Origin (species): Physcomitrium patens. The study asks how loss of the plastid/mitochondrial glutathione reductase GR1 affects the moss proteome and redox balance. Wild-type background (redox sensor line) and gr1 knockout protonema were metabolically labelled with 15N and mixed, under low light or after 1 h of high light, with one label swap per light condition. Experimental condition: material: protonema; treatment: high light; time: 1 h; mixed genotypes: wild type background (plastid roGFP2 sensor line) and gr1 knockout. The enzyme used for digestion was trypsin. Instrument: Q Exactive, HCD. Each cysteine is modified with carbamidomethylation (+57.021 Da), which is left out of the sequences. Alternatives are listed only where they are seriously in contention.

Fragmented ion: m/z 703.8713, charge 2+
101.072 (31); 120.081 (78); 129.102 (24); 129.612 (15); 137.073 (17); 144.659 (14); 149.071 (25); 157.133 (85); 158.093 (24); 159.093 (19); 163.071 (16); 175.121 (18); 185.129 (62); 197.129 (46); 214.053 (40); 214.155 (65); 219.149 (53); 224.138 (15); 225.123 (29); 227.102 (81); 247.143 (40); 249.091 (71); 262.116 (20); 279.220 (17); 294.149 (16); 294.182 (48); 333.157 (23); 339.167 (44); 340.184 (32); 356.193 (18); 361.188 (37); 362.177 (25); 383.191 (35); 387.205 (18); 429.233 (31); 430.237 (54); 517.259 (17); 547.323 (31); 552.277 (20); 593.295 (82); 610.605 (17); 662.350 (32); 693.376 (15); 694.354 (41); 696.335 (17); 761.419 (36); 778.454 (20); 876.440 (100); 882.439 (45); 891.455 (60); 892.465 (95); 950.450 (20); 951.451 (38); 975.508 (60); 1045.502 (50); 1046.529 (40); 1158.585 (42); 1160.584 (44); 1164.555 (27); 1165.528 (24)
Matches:
  VFNAVDVDGTITR 99%
PTMs: none | Theoretical neutral mass: 1405.7201 Da | Explained intensity: 27% | Backbone bonds with an ion: 8 of 12 | From protein: Enoyl reductase (ER) domain-containing protein (LOC112275486, A9SJC9) | Location: 120-132
What each peak is: 120.081: immonium F | 158.093: y1-17 | 175.121: y1 | 219.149: a2 | 247.143: b2 | 333.157: FNA internal | 361.188: b3 | 547.323: y5 | 662.350: y6 | 761.419: y7 | 876.440: y8 | 975.508: y9 | 1046.529: y10 | 1160.584: y11